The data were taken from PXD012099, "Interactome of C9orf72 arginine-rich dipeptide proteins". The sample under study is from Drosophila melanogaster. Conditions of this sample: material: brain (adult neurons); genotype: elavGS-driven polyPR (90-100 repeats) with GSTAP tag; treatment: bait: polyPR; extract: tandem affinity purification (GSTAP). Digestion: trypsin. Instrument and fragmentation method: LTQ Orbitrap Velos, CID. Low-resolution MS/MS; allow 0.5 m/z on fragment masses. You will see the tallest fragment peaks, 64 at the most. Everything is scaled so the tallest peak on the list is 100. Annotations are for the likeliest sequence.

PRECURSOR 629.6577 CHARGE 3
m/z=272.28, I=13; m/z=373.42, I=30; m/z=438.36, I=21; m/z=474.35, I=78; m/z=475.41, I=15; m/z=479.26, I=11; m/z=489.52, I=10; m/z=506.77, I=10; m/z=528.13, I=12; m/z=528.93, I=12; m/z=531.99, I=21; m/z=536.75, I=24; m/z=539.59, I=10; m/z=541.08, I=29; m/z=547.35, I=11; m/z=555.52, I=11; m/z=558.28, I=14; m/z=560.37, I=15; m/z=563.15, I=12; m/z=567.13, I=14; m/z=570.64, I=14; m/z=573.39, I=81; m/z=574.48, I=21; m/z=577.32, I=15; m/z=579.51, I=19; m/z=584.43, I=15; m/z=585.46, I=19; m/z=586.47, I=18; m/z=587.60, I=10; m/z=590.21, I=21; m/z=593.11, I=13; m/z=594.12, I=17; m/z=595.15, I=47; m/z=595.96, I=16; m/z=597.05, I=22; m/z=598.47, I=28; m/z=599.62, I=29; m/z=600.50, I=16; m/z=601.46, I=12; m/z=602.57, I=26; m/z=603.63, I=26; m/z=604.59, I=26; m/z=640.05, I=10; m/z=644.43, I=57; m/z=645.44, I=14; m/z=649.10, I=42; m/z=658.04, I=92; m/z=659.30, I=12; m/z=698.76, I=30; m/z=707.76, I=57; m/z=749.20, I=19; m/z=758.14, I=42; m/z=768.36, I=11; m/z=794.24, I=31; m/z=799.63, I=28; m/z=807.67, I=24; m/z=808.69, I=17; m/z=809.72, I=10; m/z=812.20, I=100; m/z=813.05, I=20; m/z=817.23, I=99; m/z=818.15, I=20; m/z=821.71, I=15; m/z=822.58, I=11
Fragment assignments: 272.28 [y2 +PR], 373.42 [y3 +T], 474.35 [y4 +T], 573.39 [y5 +V], 644.43 [y6 +A], 807.67 [y7 +Y], 598.47 [y11^2+], 812.20 [y15^2+], 595.15 [b5], 541.08 [b10^2+], 658.04 [b12^2+ +YA], 707.76 [b13^2+ +V], 758.14 [b14^2+ +T], 577.32 [b5-H2O], 649.10 [b12-H2O^2+], 475.41 [y4 13C], 574.48 [y5 13C], 595.96 [b5 13C], 645.44 [y6 13C]
Candidate: TYSSRPVTTSYAVTTPR
Confidence: secure, 99%
Precursor error: -1.1 ppm
Matched intensity: 49%
Bond coverage: 9 of 16
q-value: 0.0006
From protein: Protein anoxia up-regulated (fau, C0HK95)
Organism: Drosophila melanogaster
Observed mass: 1885.951 Da
Order not fixed by the main ion series: T1-Y2, S3-R5, V7-S10, P16-R17